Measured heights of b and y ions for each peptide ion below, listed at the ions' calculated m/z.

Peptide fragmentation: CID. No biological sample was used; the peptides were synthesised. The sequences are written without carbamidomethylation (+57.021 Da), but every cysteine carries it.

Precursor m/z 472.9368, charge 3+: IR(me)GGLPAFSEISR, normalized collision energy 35
(826.4934,9) "b8"
(809.4152,3) "y7"
(738.3781,16) "y6"
(679.4250,25) "b7"
(621.8457,13) "b12^2"
(591.3097,49) "y5"
(578.3297,25) "b11^2"
(521.7877,38) "b10^2"
(511.3351,17) "b5"
(504.2776,18) "y4"
(457.2664,37) "b9^2"
(453.7376,20) "y8^2"
(413.7503,100) "b8^2"
(398.2510,1) "b4"
(375.2350,39) "y3"
(369.6927,40) "y6^2"
(341.2296,2) "b3"
(340.2161,30) "b7^2"
(304.6976,15) "b6^2"
(296.1585,15) "y5^2"
(284.2081,1) "b2"
(262.1510,16) "y2"
(199.6292,2) "b4^2"
(175.1190,4) "y1"

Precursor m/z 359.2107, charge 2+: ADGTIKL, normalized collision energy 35
(646.3770,10) "y6"
(586.3195,42) "b6"
(531.3501,100) "y5"
(474.3286,48) "y4"
(458.2245,22) "b5"
(373.2809,41) "y3"
(345.1405,19) "b4"
(323.6921,4) "y6^2"
(293.6634,7) "b6^2"
(266.1787,2) "y5^2"
(260.1969,14) "y2"
(244.0928,6) "b3"
(187.0713,48) "b2"
(132.1019,38) "y1"

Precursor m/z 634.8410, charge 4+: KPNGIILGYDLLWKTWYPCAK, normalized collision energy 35
(1184.6674,2) "b11"
(1071.5834,6) "b10"
(1053.5186,1) "y8"
(1031.5616,5) "b17^2"
(957.4846,15) "y15^2"
(956.5564,4) "b9"
(950.0300,14) "b16^2"
(925.4236,10) "y7"
(900.9425,78) "y14^2"
(872.4318,24) "y13^2"
(856.9904,25) "b15^2"
(824.3760,18) "y6"
(806.4665,17) "b14^2"
(803.4206,13) "y20^3"
(797.4171,8) "b20^3"
(793.4930,13) "b8"
(790.9001,48) "y12^2"
(771.0696,11) "y19^3"
(742.4190,14) "b13^2"
(736.4716,17) "b7"
(733.3867,32) "y11^2"
(733.0554,4) "y18^3"
(720.3945,5) "b18^3"
(714.0482,2) "y17^3"
(688.0435,11) "b17^3"
(676.8446,76) "y10^2"
(649.3793,24) "b12^2"
(623.3875,61) "b6"
(620.3026,100) "y9^2"
(600.9641,12) "y14^3"
(592.8373,25) "b11^2"
(581.9570,10) "y13^3"
(571.6627,19) "b15^3"
(537.9801,15) "b14^3"
(536.2953,32) "b10^2"
(527.2629,17) "y8^2"
(510.3035,14) "b5"
(489.2602,7) "y11^3"
(478.7818,7) "b9^2"
(475.2333,36) "y4"
(463.2155,5) "y7^2"
(451.5655,3) "y10^3"
(412.6916,3) "y6^2"
(397.2194,6) "b4"
(378.1806,2) "y3"
(368.7394,8) "b7^2"
(351.8444,2) "y8^3"
(340.1979,3) "b3"
(319.6520,3) "y5^2"
(312.1974,3) "b6^2"
(238.1203,2) "y4^2"
(226.1550,1) "b2"
(199.1133,3) "b4^2"

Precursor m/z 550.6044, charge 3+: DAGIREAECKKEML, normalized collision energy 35
(1002.4309,1) "b9"
(842.4003,21) "b8"
(808.4056,6) "y6"
(767.8895,3) "y13^2"
(759.8556,100) "b13^2"
(732.3709,71) "y12^2"
(713.3577,6) "b7"
(703.8602,14) "y11^2"
(694.3354,20) "b12^2"
(648.3749,11) "y5"
(647.3181,14) "y10^2"
(642.3206,18) "b6"
(629.8141,9) "b11^2"
(569.2676,3) "y9^2"
(565.7666,1) "b10^2"
(520.2800,23) "y4"
(513.2780,43) "b5"
(504.7463,28) "y8^2"
(501.7191,34) "b9^2"
(469.2277,6) "y7^2"
(421.7038,4) "b8^2"
(404.7064,36) "y6^2"
(392.1850,3) "y3"
(357.1768,4) "b4"
(263.1424,3) "y2"
(260.6436,3) "y4^2"
(244.0928,5) "b3"
(187.0713,6) "b2"

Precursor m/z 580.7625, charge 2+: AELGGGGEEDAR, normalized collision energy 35
(986.4061,2) "b11"
(960.4381,24) "y10"
(915.3690,12) "b10"
(847.3541,50) "y9"
(800.3421,2) "b9"
(790.3326,23) "y8"
(733.3111,15) "y7"
(676.2897,13) "y6"
(671.2995,6) "b8"
(619.2682,4) "y5"
(545.2440,15) "y11^2"
(542.2569,8) "b7"
(490.2256,6) "y4"
(485.2354,6) "b6"
(480.7227,100) "y10^2"
(428.2140,4) "b5"
(424.1807,4) "y9^2"
(395.6699,2) "y8^2"
(371.1925,5) "b4"
(361.1830,3) "y3"
(314.1711,7) "b3"
(246.1561,13) "y2"
(201.0870,12) "b2"
(175.1190,2) "y1"

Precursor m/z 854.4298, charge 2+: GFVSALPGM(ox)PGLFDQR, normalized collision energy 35
(1405.6820,4) "b14"
(1404.6940,2) "y13"
(1317.6620,2) "y12"
(1290.6552,4) "b13"
(1246.6249,9) "y11"
(1143.5867,7) "b12"
(1133.5408,100) "y10"
(1036.4880,4) "y9"
(979.4666,2) "y8"
(876.4284,16) "b9"
(832.4312,39) "y7"
(752.3848,5) "y14^2"
(735.3784,2) "y6"
(729.3930,3) "b8"
(702.8506,4) "y13^2"
(678.3569,2) "y5"
(672.3715,3) "b7"
(659.3347,4) "y12^2"
(623.8161,5) "y11^2"
(575.3188,23) "b6"
(567.2740,9) "y10^2"
(565.2729,4) "y4"
(462.2347,5) "b5"
(418.2045,3) "y3"
(391.1976,1) "b4"
(304.1656,2) "b3"
(303.1775,4) "y2"

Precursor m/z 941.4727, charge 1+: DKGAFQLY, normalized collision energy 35
(826.4457,13) "y7"
(760.3988,100) "b7"
(698.3508,5) "y6"
(647.3148,21) "b6"
(641.3293,1) "y5"
(570.2922,5) "y4"
(519.2562,16) "b5"
(423.2238,1) "y3"
(372.1878,4) "b4"

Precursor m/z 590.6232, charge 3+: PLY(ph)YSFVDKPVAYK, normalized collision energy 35
(1193.5278,2) "b9"
(1153.6252,2) "y10"
(1066.5931,21) "y9"
(1065.4329,32) "b8"
(950.4059,28) "b7"
(919.5247,15) "y8"
(851.3375,37) "b6"
(836.9048,58) "y13^2"
(820.4564,60) "y7"
(812.3784,17) "b13^2"
(780.3627,92) "y12^2"
(730.8467,13) "b12^2"
(705.4294,25) "y6"
(704.2691,22) "b5"
(695.3281,4) "b11^2"
(658.8479,10) "y11^2"
(645.7939,3) "b10^2"
(617.2371,20) "b4"
(597.2676,1) "b9^2"
(577.3344,100) "y5"
(533.8002,15) "y9^2"
(480.2816,7) "y4"
(460.2660,25) "y8^2"
(454.1738,32) "b3"
(410.7318,10) "y7^2"
(381.2133,10) "y3"
(353.2183,25) "y6^2"
(310.1761,13) "y2"
(289.1708,4) "y5^2"
(211.1441,8) "b2"